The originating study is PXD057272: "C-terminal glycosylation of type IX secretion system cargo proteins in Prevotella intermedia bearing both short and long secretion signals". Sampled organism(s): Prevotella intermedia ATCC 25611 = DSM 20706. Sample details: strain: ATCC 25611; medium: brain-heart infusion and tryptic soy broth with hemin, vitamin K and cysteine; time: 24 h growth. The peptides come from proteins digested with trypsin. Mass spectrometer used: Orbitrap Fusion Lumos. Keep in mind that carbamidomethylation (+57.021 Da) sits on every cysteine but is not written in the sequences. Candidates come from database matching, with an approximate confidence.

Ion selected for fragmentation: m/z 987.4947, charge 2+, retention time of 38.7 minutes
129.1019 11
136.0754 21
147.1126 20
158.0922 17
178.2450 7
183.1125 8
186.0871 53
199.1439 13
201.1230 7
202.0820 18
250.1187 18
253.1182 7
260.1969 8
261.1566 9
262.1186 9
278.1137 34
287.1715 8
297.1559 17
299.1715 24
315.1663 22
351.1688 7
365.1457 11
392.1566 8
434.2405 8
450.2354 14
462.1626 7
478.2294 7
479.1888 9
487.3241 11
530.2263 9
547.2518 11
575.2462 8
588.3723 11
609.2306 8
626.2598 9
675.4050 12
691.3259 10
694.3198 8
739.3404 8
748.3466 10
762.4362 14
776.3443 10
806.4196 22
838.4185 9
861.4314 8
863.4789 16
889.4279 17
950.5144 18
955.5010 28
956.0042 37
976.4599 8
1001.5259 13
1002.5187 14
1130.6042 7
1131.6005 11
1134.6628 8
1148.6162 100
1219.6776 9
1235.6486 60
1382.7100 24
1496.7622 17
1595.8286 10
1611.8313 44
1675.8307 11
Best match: ISNYNFSPTSTSSTNLIK
Probability: 0.99
PTMs: none
Monoisotopic mass: 1972.9742 Da
Mass error: +0.3 ppm
Explained intensity: 54%
Bond coverage: 14 of 17
Observed mass: 1972.975 Da
Fragment annotation:
  129.1019 y1-H2O
  136.0754 Imm-Y
  147.1126 y1
  183.1125 b2-H2O
  201.1230 b2
  202.0820 internal-SN
  250.1187 internal-NY-CO
  260.1969 y2
  262.1186 internal-NF
  278.1137 internal-NY
  287.1715 a3
  297.1559 b3-H2O
  315.1663 b3
  365.1457 internal-SNY
  392.1566 internal-NYN
  450.2354 a4
  478.2294 b4
  479.1888 internal-SNYN
  487.3241 y4
  575.2462 b5-NH3
  588.3723 y5
  675.4050 y6
  739.3404 b6
  762.4362 y7
  863.4789 y8
  950.5144 y9
  1130.6042 y11-H2O
  1148.6162 y11
  1235.6486 y12
  1382.7100 y13
  1496.7622 y14
Likely interfering peptide: NAIPALREPSLGPCFGM[Oxidation]K, 2+, precursor 987.50. Ions: b2 186.0871, b3 299.1715, y3 351.1688, b12 1219.6776, y15 1675.8307